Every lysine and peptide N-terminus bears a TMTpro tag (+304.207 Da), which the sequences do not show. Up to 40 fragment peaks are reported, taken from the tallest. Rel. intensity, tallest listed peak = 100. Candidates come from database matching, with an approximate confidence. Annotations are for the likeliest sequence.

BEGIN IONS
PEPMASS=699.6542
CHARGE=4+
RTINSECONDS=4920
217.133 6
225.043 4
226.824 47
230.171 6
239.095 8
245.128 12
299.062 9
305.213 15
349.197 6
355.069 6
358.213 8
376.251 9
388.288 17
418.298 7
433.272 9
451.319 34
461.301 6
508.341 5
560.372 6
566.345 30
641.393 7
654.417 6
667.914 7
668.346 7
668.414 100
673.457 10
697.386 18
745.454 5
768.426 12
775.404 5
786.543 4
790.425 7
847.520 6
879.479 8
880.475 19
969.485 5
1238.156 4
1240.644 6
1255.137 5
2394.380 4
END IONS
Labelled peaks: 451.319 y1+ +K | 566.345 y2+ +D | 697.386 y3+ +M | 349.197 y3++ | 768.426 y4+ +A | 433.272 b1+ +Q | 668.414 b7++ | 217.133 internal-PF-CO | 245.128 internal-PF | 358.213 internal-PFL | 305.213 tag ion
Match: QVGSNIKPFLYTAAMDK
Estimated confidence: fairly confident, 90%
Modifications: only the fixed ones
Chemical formula: C109[13C]21H210N24[15N]6O34S
Monoisotopic mass: 2794.5873 Da
Mass error: +0.1 ppm
Matched intensity: 50%
Bond coverage: 6 of 16
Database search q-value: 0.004
Order not shown by the fragments: V2-K7, P8-A13

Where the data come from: Proteins were cut into peptides with trypsin. Instrument for these spectra: Orbitrap Fusion Lumos.